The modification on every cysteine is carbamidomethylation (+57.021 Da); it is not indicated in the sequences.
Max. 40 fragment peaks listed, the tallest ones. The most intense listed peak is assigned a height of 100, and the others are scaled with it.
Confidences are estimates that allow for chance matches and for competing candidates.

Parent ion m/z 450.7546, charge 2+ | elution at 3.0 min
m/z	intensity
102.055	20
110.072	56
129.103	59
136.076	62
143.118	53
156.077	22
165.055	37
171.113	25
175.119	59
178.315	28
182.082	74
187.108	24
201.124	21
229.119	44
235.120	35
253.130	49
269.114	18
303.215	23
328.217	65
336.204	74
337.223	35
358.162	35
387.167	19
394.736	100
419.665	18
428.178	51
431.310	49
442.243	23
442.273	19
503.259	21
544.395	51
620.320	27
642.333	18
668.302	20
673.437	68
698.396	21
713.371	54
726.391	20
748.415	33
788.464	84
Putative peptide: GLAREQAR
Reliability: toss-up
Also possible: none in contention
Peak assignments:
mz,ion
102.06,imm E
143.12,a2
171.11,b2
175.12,y1
442.24,precursor-NH3^2+
503.26,y4
642.33,y5-NH3
698.40,a7
713.37,y6-NH3
726.39,b7

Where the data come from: The sample was obtained from Homo sapiens. Sample details: method: Orbitrap Fusion Lumos, chymotrypsin digest, EThcD. Digested with chymotrypsin. Spectra were acquired by HCD fragmentation.